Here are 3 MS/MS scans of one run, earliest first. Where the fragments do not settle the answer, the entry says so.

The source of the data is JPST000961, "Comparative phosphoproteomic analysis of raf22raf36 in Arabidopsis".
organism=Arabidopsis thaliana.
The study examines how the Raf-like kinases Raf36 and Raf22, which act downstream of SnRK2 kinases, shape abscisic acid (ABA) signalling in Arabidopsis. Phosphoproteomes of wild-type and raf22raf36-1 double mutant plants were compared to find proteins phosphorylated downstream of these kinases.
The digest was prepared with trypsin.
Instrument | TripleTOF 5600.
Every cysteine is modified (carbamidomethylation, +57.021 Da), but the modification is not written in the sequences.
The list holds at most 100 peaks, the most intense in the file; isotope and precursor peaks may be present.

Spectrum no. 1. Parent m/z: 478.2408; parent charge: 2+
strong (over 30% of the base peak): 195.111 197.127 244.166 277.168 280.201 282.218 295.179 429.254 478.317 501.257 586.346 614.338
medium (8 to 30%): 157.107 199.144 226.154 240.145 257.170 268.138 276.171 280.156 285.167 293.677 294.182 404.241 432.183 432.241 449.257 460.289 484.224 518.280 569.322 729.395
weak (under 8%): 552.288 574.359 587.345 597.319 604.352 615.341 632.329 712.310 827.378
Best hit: RQFS(ph)IPK (confidence 75%)
Neutral mass: 954.467 Da
Peak identities: y2 (244.17) | b2 (285.17) | b3 (432.24) | b5 (712.31) | y2-H2O (226.15) | b2-NH3 (268.14) | b4-H3PO4 (501.26) | b5-H3PO4 (614.34) | a2 (257.17) | a3 (404.24) | parent-H3PO4 2+ (429.25) | b5-H3PO4 13C (615.34)

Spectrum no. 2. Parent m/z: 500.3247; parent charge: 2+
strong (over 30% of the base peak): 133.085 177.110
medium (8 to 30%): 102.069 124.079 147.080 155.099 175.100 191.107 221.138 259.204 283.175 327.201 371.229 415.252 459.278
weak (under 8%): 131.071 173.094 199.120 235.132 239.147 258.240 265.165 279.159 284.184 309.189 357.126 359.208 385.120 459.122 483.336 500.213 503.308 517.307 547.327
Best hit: unassigned
Neutral mass: 998.635 Da

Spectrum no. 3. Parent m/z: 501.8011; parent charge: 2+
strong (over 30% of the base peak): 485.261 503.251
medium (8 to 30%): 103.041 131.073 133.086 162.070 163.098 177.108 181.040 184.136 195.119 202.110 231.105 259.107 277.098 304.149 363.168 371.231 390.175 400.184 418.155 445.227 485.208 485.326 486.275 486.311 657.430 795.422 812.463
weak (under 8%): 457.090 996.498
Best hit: not identified
Neutral mass: 1001.588 Da